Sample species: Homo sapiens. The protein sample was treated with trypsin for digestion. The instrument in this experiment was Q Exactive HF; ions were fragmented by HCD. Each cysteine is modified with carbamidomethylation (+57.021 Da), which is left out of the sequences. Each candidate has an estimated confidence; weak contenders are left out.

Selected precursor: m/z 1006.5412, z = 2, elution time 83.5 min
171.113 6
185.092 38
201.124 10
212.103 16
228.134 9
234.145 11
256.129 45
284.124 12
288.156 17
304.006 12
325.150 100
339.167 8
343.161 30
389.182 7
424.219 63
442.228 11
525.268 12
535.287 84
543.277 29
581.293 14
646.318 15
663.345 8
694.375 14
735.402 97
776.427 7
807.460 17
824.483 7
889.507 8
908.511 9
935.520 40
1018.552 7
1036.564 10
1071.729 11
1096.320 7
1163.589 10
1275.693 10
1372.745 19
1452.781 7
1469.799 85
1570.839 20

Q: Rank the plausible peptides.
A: (ac)-AAASVTPPGSLELLQPGFSK (prob. 99%)

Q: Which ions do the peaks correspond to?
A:
m/z 185.092: b_2
m/z 201.124: int. VT
m/z 228.134: a_3
m/z 234.145: y_2
m/z 256.129: b_3
m/z 288.156: int. SVT
m/z 325.150: b_4-H2O
m/z 339.167: int. PPGS
m/z 343.161: b_4
m/z 389.182: int. PGFS
m/z 424.219: b_5-H2O
m/z 442.228: b_5
m/z 525.268: b_6-H2O
m/z 535.287: y_5
m/z 543.277: b_6
m/z 581.293: int. PPGSLE
m/z 646.318: y_6-NH3
m/z 663.345: y_6
m/z 735.402: y_14++
m/z 776.427: y_7
m/z 889.507: y_8
m/z 1018.552: y_9
m/z 1275.693: y_12
m/z 1372.745: y_13
m/z 1452.781: y_14-NH3
m/z 1469.799: y_14
m/z 1570.839: y_15

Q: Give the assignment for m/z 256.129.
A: m/z 256.129, ion b_3, the first 3 residues (AAA), charge 1+.

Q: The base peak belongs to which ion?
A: m/z 325.150 represents b_4-H2O, namely the first 4 residues (AAAS), charge 1+ after loss of water.